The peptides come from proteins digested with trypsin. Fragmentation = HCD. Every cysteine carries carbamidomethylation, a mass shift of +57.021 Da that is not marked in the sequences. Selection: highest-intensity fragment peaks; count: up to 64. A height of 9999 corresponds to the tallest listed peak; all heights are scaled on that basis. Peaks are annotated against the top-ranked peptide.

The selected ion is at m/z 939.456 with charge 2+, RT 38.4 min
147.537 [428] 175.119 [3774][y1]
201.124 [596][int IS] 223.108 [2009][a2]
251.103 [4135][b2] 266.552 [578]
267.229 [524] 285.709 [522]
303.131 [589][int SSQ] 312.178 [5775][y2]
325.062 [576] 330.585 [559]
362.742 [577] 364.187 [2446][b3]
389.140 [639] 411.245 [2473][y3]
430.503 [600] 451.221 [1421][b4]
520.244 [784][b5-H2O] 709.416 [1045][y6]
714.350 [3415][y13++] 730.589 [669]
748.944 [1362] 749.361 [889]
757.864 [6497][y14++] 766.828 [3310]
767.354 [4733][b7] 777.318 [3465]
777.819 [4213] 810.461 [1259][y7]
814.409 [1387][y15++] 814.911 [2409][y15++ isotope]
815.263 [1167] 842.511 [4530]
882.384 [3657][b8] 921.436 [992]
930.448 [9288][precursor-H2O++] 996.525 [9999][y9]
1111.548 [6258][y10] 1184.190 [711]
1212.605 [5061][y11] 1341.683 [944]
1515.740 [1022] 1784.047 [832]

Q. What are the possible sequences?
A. SYISSQTN(deam)GETGQLVHR (very strong)

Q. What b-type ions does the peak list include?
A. b2, b3, b4, b7 and b8.

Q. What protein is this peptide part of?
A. Glycophorin-B (GYPB, P06028), residues 38 to 54.